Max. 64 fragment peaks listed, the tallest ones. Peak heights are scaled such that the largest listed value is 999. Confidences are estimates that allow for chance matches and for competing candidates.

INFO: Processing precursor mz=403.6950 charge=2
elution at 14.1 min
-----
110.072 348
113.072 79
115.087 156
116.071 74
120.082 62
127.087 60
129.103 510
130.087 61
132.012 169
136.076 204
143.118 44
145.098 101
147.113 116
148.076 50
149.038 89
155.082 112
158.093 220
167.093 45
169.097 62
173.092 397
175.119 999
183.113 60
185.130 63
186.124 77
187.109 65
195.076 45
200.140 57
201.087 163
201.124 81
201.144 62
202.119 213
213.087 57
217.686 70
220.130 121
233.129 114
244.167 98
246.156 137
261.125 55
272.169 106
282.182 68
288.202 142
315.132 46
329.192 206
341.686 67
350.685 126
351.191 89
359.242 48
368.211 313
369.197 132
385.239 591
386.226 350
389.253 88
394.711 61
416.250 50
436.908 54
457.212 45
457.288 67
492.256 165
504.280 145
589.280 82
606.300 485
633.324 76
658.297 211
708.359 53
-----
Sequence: AENYGPR
Posterior probability: 0.98
Alternative assignments: -
Modified residues: none
Intensity explained: 33%
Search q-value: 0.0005
Measured neutral mass: 805.375 Da
Fragment matches: 175.12 = y1, 272.17 = y2, 329.19 = y3, 492.26 = y4, 606.30 = y5, 201.09 = b2, 315.13 = b3, 158.09 = y1-NH3, 589.28 = y5-NH3, 173.09 = a2, 136.08 = immonium Y

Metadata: Derived from Homo sapiens. Digestion of the proteins employed trypsin. Spectra were recorded on Q Exactive using HCD fragmentation.